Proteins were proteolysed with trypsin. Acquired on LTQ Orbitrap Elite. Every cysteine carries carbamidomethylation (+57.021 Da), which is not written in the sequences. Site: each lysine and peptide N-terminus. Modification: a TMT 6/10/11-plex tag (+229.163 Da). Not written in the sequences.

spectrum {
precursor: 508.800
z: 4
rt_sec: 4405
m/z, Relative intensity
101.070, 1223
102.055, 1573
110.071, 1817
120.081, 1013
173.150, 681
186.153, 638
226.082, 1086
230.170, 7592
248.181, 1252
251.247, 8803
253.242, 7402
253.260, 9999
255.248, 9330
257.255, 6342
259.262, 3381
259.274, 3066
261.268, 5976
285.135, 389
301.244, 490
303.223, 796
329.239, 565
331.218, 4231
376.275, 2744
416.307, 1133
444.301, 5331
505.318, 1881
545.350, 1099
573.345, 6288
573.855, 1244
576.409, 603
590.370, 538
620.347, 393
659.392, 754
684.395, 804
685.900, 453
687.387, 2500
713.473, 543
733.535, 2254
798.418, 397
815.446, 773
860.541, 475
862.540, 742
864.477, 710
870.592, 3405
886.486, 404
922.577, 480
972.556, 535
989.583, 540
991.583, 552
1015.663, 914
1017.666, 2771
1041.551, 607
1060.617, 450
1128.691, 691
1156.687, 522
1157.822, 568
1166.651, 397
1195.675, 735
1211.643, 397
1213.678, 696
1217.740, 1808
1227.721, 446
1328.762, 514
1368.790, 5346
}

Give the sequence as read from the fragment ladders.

With a charge of 4+, the precursor at m/z 508.800 amounts to 2031.171 Da as a neutral molecule.

Beginning at water plus a proton (19.018), read the y ions from the C-terminus:
y1 376.275: +357.257 = K(+229.16)
y2 733.535: +357.260 = K(+229.16)
y3 870.592: +137.057 = H
y4 1017.666: +147.074 = F
y6 1217.740: +200.074 = a gap that may be A + E (this step gives no order)
Delta (MH+ - last y): 814.44 = a stretch of undetermined residues

Here is the b series, read from the N-terminus and starting from a proton (1.007):
b1 331.218: +330.211 = T with the terminal +229.16
b2 444.301: +113.083 = L/I
b3 573.345: +129.044 = E
b4 687.387: +114.042 = N
b5 815.446: +128.059 = Q
b6 886.486: +71.040 = A

The complement of y 1017.666 lies 129.03 from b 886.486: E

matched_peptide = TIENQAEFHKK; calculated_mass = 2031.172 Da. The ladders do not distinguish L from I.

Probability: 99%
Marked peaks:
m/z 101.070: immonium Q
m/z 102.055: immonium E
m/z 110.071: immonium H
m/z 120.081: immonium F
m/z 230.170: intact tag
m/z 303.223: a1
m/z 331.218: b1
m/z 376.275: y1
m/z 416.307: a2
m/z 444.301: b2
m/z 545.350: a3
m/z 573.345: b3
m/z 573.855: y5++
m/z 659.392: a4
m/z 687.387: b4
m/z 733.535: y2
m/z 798.418: b5-NH3
m/z 815.446: b5
m/z 870.592: y3
m/z 886.486: b6
m/z 1017.666: y4
m/z 1128.691: y5-H2O
m/z 1217.740: y6
m/z 1328.762: y7-NH3